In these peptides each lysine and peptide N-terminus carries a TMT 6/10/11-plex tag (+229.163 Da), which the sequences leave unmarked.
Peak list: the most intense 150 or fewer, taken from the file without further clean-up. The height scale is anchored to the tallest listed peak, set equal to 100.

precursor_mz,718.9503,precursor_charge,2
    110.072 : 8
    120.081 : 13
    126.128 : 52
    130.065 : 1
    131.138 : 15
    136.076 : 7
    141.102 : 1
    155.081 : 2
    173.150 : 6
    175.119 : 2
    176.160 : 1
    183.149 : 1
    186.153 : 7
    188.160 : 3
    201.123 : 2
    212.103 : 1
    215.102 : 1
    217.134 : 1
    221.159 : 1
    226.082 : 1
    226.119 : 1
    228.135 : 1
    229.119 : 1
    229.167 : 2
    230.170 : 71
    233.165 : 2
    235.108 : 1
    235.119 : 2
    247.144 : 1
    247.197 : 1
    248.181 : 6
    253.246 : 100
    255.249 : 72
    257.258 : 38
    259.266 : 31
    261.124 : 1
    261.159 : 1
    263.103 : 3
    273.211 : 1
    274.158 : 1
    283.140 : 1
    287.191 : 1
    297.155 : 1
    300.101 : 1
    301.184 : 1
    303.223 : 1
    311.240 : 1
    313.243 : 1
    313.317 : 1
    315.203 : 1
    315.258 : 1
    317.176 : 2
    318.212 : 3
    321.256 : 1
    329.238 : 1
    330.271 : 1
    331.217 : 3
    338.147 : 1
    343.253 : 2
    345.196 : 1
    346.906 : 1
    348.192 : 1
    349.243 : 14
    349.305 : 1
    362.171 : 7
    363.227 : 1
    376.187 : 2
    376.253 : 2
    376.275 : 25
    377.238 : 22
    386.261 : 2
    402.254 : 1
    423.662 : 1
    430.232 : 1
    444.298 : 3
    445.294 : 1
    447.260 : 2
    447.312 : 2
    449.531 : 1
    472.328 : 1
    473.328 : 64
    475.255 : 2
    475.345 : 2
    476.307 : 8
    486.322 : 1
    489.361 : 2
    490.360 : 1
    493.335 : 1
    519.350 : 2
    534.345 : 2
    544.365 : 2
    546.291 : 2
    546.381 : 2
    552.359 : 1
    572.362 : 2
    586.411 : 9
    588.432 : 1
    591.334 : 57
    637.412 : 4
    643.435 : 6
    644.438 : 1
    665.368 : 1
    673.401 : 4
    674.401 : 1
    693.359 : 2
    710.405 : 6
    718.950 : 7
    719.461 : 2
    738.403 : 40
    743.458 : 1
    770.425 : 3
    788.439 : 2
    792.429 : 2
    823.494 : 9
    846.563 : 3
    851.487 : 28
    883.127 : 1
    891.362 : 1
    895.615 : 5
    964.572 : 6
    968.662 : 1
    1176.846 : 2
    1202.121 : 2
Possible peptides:
* FVDFIIPK, probability 99%
Theoretical neutral mass: 1435.8845 Da
Precursor error: +1.1 ppm
Intensity explained: 52%
Backbone bonds with an ion: 7 of 7
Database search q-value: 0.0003
Species: Pisum sativum
Measured neutral mass: 1435.886 Da
Identified fragments:
y1 376.275
y2 473.328
y3 586.411
y5 846.563
b1 377.238
b2 476.307
b3 591.334
b4 738.403
b5 851.487
b6 964.572
a1 349.243
a4 710.405
a5 823.494
precursor^2 718.950
internal VDF 362.171
internal DFI 376.187
internal VDFI 475.255
Imm-F 120.081
intact tag 230.170
tag reporter 126.128
tag reporter 131.138

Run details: The sample material stems from Lathyrus oleraceus subsp. oleraceus. The sample: material: seed protein isolate. Digestion: trypsin. The instrument was Q Exactive.